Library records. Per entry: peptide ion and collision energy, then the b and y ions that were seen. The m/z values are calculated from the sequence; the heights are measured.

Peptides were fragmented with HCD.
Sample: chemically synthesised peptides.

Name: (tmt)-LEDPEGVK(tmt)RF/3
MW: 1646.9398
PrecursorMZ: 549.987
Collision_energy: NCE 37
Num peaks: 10
343.254 4 b1
418.271 15 y5^2+
472.297 7 b2
531.319 100 y7^2+
587.324 56 b3
588.832 1 y8^2+
663.887 1 b8^2+
813.419 2 b5
870.441 2 b6
1061.630 1 y7

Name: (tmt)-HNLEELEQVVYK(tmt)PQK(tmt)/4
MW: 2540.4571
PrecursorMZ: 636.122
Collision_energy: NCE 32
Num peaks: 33
241.140 5 b2^2+
297.682 9 b3^2+
301.197 8 y3^2+
362.203 21 b4^2+
367.229 5 b1
376.276 11 y1
426.724 68 b5^2+
479.826 18 y4^2+
481.272 8 b2
483.266 23 b6^2+
504.334 3 y2
547.788 30 b7^2+
561.358 53 y5^2+
594.356 9 b3
601.387 55 y3
610.892 100 y6^2+
611.817 29 b8^2+
660.426 52 y7^2+
661.351 7 b9^2+
723.399 14 b4
724.456 43 y8^2+
788.977 24 y9^2+
845.519 6 y10^2+
852.441 31 b5
910.040 3 y11^2+
958.645 1 y4
965.525 13 b6
971.046 2 b12^2+
974.561 1 y12^2+
1094.568 14 b7
1121.708 1 y5
1222.627 4 b8
1321.695 1 b9

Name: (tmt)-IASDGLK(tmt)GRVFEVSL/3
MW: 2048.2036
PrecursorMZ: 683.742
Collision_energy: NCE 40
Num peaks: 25
132.102 26 y1
219.134 45 y2
318.202 2 y3
343.254 64 b1
414.291 29 b2
501.323 12 b3
572.361 33 b7^2+
600.871 10 b8^2+
616.350 100 b4
632.385 4 y9^2+
673.372 21 b5
678.922 3 b9^2+
688.927 2 y10^2+
717.438 74 y11^2+
728.456 2 b10^2+
774.951 7 y12^2+
786.456 7 b6
801.990 3 b11^2+
818.467 4 y13^2+
853.986 23 y14^2+
866.512 12 b12^2+
906.504 9 y8
1263.762 3 y9
1433.868 3 y11
1548.895 2 y12

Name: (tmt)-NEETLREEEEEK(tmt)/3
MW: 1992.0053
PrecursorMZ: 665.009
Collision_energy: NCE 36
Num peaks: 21
344.213 20 b1
376.276 80 y1
473.256 40 b2
486.769 40 b6^2+
505.318 80 y2
551.291 20 b7^2+
602.298 80 b3
615.812 80 b8^2+
634.361 80 y3
645.841 20 y8^2+
680.333 60 b9^2+
696.364 100 y9^2+
703.346 80 b4
744.854 60 b10^2+
760.886 60 y10^2+
763.404 80 y4
809.376 60 b11^2+
816.430 60 b5
825.407 40 y11^2+
892.446 40 y5
1021.489 60 y6

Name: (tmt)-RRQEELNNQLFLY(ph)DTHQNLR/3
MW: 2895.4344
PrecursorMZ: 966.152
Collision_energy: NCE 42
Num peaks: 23
175.119 87 y1
288.203 20 y2
335.719 7 b3^2+
400.240 24 b4^2+
402.246 22 y3
464.762 26 b5^2+
521.304 9 b6^2+
530.305 36 y4
542.372 10 b2
578.325 32 b7^2+
635.347 78 b8^2+
667.363 32 y5
699.376 52 b9^2+
755.918 16 b10^2+
768.411 100 y6
829.452 12 b11^2+
883.438 20 y7
885.994 9 b12^2+
1007.509 8 b13^2+
1126.468 14 y8
1155.643 9 b7
1239.552 19 y9
1386.620 19 y10

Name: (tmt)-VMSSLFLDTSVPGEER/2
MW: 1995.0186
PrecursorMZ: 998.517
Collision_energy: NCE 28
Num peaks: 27
175.119 31 y1
304.162 43 y2
329.239 64 b1
433.204 2 y3
460.279 33 b2
490.226 2 y4
547.311 18 b3
587.278 77 y5
634.343 22 b4
686.347 11 y6
747.427 34 b5
773.379 8 y7
874.427 100 y8
894.496 27 b6
1007.580 20 b7
1102.537 14 y10
1122.607 55 b8
1223.654 6 b9
1249.606 18 y11
1310.686 7 b10
1362.690 6 y12
1409.755 12 b11
1449.722 6 y13
1536.754 7 y14
1667.795 12 y15
1692.872 3 b14
1821.914 2 b15

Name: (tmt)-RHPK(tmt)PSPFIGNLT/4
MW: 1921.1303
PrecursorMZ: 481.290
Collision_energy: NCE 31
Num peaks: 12
120.066 10 y1
233.150 1 y2
387.913 1 b6^3+
469.287 12 b8^3+
489.324 1 b4^2+
506.982 9 b9^3+
525.989 18 b10^3+
564.003 100 b11^3+
601.698 8 b12^3+
703.427 2 b8^2+
788.480 3 b10^2+
845.501 11 b11^2+

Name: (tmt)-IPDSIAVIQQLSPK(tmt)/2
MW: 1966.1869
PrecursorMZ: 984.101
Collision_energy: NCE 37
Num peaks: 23
343.254 81 b1
376.276 18 y1
440.307 1 b2
473.328 100 y2
555.334 32 b3
560.361 35 y3
642.366 12 b4
673.445 13 y4
755.450 10 b5
801.503 9 y5
826.487 21 b6
925.556 20 b7
929.562 11 y6
1038.640 10 b8
1042.646 10 y7
1141.714 4 y8
1166.698 5 b9
1212.751 5 y9
1294.757 5 b10
1407.841 3 b11
1412.867 3 y11
1494.873 2 b12
1624.947 9 y13

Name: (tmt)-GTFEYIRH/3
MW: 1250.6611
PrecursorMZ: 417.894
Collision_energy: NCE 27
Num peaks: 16
156.077 23 y1
213.135 6 y3^2+
287.192 6 b1
294.666 35 y4^2+
312.178 29 y2
359.188 6 y5^2+
388.239 92 b2
425.262 69 y3
432.722 2 y6^2+
535.308 100 b3
548.803 24 b7^2+
588.325 87 y4
664.350 64 b4
717.368 24 y5
827.414 11 b5
940.498 1 b6

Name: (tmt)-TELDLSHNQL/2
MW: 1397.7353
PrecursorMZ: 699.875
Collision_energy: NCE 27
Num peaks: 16
260.160 3 y2
331.218 2 b1
374.203 12 y3
460.260 3 b2
511.262 11 y4
513.277 22 b7^2+
570.298 74 b8^2+
573.345 2 b3
598.294 6 y5
634.328 100 b9^2+
688.371 19 b4
711.378 8 y6
801.456 8 b5
888.488 14 b6
1025.547 9 b7
1139.589 2 b8

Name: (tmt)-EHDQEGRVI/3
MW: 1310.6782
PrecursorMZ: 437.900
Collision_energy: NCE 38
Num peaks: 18
132.102 6 y1
231.170 7 y2
248.639 63 b2^2+
306.153 41 b3^2+
359.213 100 b1
370.182 14 b4^2+
387.271 2 y3
434.704 4 b5^2+
444.293 52 y4
463.214 2 b6^2+
477.244 4 y8^2+
496.272 35 b2
541.265 2 b7^2+
573.336 40 y5
611.299 34 b3
701.394 20 y6
739.357 3 b4
816.421 13 y7

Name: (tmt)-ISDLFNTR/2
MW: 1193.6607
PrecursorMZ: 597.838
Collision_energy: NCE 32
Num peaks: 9
175.119 27 y1
343.254 18 b1
545.313 91 b3
650.362 100 y5
658.397 36 b4
805.466 36 b5
852.421 45 y7
919.509 27 b6
1020.556 18 b7

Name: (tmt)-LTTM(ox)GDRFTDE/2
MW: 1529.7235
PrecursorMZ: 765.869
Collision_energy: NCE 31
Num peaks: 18
148.060 4 y1
263.087 8 y2
343.254 42 b1
364.135 5 y3
444.302 14 b2
510.771 14 b7^2+
511.203 2 y4
545.350 12 b3
584.305 4 b8^2+
634.829 6 b9^2+
667.305 67 y5
692.342 100 b10^2+
749.406 6 b5
782.332 5 y6
839.353 9 y7
864.433 27 b6
1087.436 5 y9
1188.484 9 y10